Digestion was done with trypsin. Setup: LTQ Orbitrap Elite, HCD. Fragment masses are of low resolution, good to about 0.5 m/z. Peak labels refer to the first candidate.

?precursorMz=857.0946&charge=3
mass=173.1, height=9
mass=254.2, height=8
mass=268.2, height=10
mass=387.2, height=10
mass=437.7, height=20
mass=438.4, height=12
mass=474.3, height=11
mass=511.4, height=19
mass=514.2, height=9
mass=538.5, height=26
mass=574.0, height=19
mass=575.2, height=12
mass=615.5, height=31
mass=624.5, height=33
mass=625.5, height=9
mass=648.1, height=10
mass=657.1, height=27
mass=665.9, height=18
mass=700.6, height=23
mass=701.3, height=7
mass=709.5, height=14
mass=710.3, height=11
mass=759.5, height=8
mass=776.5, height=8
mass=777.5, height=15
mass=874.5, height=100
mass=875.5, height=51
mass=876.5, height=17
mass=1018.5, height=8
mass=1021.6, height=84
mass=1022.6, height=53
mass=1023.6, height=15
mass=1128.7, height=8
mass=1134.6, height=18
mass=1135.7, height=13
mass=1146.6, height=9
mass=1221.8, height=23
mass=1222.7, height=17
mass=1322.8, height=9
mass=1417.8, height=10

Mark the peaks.
mz,ion
777.5,y7+
874.5,y8+ +P
437.7,y8++
1021.6,y9+ +F
511.4,y9++
1134.6,y10+ +I
1221.8,y11+ +S
1322.8,y12+ +T
173.1,b2+ +AT
387.2,b4+ +IT
1018.5,b10+
538.5,b11++ +G
1146.6,b12+ +A
574.0,b12++
624.5,b13++ +T
268.2,b3-H2O+
1128.7,b12-H2O+
615.5,b13-H2O++
665.9,b14-H2O++
1417.8,b15-H2O+
709.5,b15-H2O++
759.5,y7-H2O+ or b8-NH3+
875.5,y8+ 13C
1022.6,y9+ 13C
1135.7,y10+ 13C
1222.7,y11+ 13C

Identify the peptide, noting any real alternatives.
ATITNM[+15.9949]GAELGATTSIFPSDDVTLK
Certainty: 0.99
Other possibilities: nothing close

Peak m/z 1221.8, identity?
m/z 1221.8 represents y11+, namely the last 11 residues (SIFPSDDVTLK), charge 1+.

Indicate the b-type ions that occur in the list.
b2, b4, b10, b11, b12 and b13.

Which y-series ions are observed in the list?
y7, y8, y9, y10, y11 and y12.

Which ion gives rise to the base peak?
You are looking at y8+ at m/z 874.5, which corresponds to the last 8 residues (PSDDVTLK), charge 1+.